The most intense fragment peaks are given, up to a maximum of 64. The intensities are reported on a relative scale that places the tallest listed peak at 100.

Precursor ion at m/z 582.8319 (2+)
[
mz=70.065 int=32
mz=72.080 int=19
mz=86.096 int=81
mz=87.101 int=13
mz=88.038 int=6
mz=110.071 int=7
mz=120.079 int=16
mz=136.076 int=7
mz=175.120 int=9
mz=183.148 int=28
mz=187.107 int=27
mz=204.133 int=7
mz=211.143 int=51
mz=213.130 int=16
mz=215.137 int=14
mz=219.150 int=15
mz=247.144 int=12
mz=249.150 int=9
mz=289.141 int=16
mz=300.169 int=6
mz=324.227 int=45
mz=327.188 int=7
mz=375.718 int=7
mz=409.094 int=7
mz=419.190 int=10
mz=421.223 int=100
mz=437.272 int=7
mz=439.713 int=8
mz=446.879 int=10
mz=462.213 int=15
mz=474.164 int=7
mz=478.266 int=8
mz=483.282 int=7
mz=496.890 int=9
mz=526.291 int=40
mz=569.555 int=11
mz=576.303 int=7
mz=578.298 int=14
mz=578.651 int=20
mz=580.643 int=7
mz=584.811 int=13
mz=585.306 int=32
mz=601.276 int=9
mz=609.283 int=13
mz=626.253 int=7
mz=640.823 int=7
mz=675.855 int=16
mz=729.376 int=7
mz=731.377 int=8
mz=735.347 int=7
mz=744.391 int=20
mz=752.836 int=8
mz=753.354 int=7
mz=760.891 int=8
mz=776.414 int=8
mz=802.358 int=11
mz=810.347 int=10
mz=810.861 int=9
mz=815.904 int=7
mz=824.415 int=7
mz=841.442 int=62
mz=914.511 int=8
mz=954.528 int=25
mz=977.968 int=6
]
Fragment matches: 70.065 imm. P | 86.096 imm. L/I | 87.101 imm. L/I M+1 | 175.120 y(1) | 183.148 a(2) | 211.143 b(2) | 215.137 int LT | 324.227 b(3) | 421.223 y(7)^2+ | 526.291 y(9)^2+ | 744.391 y(6) | 824.415 y(7)-NH3 | 841.442 y(7) | 954.528 y(8)
Ranking:
- IPLPPLTEER	99%
Theoretical neutral mass: 1163.6550 Da; Cleavages seen: 5 of 9; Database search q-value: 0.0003; Source protein: Ribosome-recycling factor (frr, G4T1V1); Residues: 100-109; Organism: Methylotuvimicrobium alcaliphilum; Stretches of unproven order: P5-E9

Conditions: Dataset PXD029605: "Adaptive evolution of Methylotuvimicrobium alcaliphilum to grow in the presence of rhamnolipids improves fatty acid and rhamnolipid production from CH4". The origin of the sample is Methylotuvimicrobium alcaliphilum 20Z. Experimental condition: material: cells; medium: Pi medium with methane. Protease used: trypsin. Acquisition was done on 6550 iFunnel Q-TOF LC/MS.